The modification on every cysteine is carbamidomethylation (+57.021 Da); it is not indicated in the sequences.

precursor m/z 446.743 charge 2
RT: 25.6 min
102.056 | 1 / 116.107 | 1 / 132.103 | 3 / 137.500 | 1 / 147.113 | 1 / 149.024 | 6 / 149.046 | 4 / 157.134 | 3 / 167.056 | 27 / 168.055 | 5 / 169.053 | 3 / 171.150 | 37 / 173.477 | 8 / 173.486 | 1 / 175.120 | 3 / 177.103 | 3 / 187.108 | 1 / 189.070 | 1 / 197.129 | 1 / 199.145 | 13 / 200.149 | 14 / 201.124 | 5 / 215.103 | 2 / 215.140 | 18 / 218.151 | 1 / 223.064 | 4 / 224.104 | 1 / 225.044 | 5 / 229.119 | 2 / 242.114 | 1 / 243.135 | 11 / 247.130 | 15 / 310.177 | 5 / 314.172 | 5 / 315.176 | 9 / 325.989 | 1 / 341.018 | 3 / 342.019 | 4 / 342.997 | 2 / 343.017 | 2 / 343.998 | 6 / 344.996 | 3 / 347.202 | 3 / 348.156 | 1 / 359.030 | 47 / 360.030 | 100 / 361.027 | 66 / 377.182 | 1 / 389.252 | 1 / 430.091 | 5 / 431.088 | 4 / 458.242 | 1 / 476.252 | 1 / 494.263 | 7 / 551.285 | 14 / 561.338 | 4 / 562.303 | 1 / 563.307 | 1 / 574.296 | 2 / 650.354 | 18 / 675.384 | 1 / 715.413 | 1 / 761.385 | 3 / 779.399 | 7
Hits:
#1 LEVGPSYK - near certain
Intensity explained: 17% | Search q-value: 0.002 | Source protein: Type I secretion outer membrane protein, TolC family (DVU_1013, Q72DB6) | Organism: Nitratidesulfovibrio vulgaris | Termini: one end was not made by the enzyme | Order not shown by the fragments: P5-S6
Matched peaks:
102.056 | 1 = imm E / 116.107 | 1 = none / 132.103 | 3 = none / 137.500 | 1 = none / 147.113 | 1 = y1 / 149.024 | 6 = none / 149.046 | 4 = none / 157.134 | 3 = none / 167.056 | 27 = none / 168.055 | 5 = none / 169.053 | 3 = none / 171.150 | 37 = none / 173.477 | 8 = none / 173.486 | 1 = none / 175.120 | 3 = none / 177.103 | 3 = none / 187.108 | 1 = none / 189.070 | 1 = none / 197.129 | 1 = none / 199.145 | 13 = none / 200.149 | 14 = none / 201.124 | 5 = none / 215.103 | 2 = none / 215.140 | 18 = a2 / 218.151 | 1 = none / 223.064 | 4 = none / 224.104 | 1 = none / 225.044 | 5 = none / 229.119 | 2 = none / 242.114 | 1 = none / 243.135 | 11 = b2 / 247.130 | 15 = none / 310.177 | 5 = y2 / 314.172 | 5 = none / 315.176 | 9 = none / 325.989 | 1 = none / 341.018 | 3 = none / 342.019 | 4 = none / 342.997 | 2 = none / 343.017 | 2 = none / 343.998 | 6 = none / 344.996 | 3 = none / 347.202 | 3 = none / 348.156 | 1 = none / 359.030 | 47 = none / 360.030 | 100 = none / 361.027 | 66 = none / 377.182 | 1 = none / 389.252 | 1 = none / 430.091 | 5 = none / 431.088 | 4 = none / 458.242 | 1 = none / 476.252 | 1 = y4-H2O / 494.263 | 7 = y4 / 551.285 | 14 = y5 / 561.338 | 4 = none / 562.303 | 1 = none / 563.307 | 1 = none / 574.296 | 2 = none / 650.354 | 18 = y6 / 675.384 | 1 = none / 715.413 | 1 = none / 761.385 | 3 = y7-H2O / 779.399 | 7 = y7

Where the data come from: Sample source (organism): Nitratidesulfovibrio vulgaris str. Hildenborough. Sample details: strain: Hildenborough DSM 644; material: whole cell pellet; treatment: no sulfamethoxazole; dose: 0 µM; medium: hydrogen, acetate, sulfate; time: day 31, late stationary phase; extract: tryptic digest of crude extract. Peptides were produced with trypsin as the protease. Instrument = Orbitrap Fusion; fragmentation = HCD.